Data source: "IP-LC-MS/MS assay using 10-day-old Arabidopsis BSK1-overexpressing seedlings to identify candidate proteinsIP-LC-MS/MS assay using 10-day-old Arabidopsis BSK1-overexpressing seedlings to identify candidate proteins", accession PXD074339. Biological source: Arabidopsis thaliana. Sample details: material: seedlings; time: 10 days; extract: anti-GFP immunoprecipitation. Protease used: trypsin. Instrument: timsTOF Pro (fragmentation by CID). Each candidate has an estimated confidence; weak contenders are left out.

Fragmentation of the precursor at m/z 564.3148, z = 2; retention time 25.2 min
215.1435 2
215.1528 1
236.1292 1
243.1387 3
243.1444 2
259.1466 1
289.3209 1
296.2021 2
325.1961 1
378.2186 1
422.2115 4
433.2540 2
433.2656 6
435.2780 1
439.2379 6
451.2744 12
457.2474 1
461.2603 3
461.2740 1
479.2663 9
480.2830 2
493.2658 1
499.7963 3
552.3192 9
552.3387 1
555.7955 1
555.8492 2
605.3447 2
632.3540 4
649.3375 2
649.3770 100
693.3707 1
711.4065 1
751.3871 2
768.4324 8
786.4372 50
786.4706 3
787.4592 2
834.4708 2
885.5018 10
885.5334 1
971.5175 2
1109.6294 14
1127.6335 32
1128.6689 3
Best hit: ELVHPIYTR
ID confidence: 0.99
Modified residues: none
Molecular formula: C52H82N14O14
Error: +1.4 ppm
Explained intensity: 82%
Cleavages seen: 6 of 8
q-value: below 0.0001
Source protein: F17A17.37 protein (ATHA2-1, Q9SFB1)
Location: 184-192
Order not fixed by the main ion series: Y7-R9
Assignments: 439.2379 [y3]; 552.3192 [y4]; 649.3770 [y5]; 325.1961 [y5 2+]; 786.4372 [y6]; 885.5018 [y7]; 499.7963 [y8 2+]; 243.1387 [b2]; 479.2663 [b4]; 259.1466 [y2-NH3]; 422.2115 [y3-NH3]; 632.3540 [y5-NH3]; 768.4324 [y6-H2O]; 461.2603 [b4-H2O]; 834.4708 [b7-H2O]; 215.1435 [a2]; 451.2744 [a4]; 555.7955 [precursor-NH3 2+]; 1127.6335 [precursor]